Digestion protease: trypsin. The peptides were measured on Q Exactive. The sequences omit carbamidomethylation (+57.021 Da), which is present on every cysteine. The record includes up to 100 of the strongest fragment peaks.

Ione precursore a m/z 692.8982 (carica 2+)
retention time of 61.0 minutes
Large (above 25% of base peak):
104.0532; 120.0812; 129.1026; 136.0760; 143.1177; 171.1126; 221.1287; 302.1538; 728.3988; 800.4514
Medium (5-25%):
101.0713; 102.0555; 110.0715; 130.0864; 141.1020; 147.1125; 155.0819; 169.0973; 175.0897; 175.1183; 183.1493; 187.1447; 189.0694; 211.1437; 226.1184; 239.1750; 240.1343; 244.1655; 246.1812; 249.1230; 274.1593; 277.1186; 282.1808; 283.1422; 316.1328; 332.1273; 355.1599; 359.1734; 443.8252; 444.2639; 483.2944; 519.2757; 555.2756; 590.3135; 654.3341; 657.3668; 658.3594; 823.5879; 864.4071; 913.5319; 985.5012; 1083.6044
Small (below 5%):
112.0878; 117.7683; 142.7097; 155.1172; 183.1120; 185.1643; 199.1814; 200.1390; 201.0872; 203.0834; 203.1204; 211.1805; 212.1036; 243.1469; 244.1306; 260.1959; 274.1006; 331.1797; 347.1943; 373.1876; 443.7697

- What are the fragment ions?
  {"102.0555": "immonium E", "104.0532": "immonium M", "129.1026": "y1-H2O", "130.0864": "y1-NH3", "143.1177": "a2", "147.1125": "y1", "171.1126": "b2", "246.1812": "y2", "274.1006": "int SGE", "274.1593": "a3", "282.1808": "int PLA", "302.1538": "b3", "331.1797": "a4", "359.1734": "b4", "519.2757": "y5", "555.2756": "int PLASGE", "590.3135": "y6", "800.4514": "y8", "913.5319": "y9"}

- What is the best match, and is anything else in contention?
  AVMGILPLASGEVK [0.99]

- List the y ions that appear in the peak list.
  y1, y2, y5, y6, y8 and y9.

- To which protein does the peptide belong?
  Zinc transport system ATP-binding protein TroB (troB, A0A0B7GVQ2, Treponema phagedenis), residues 80 to 93.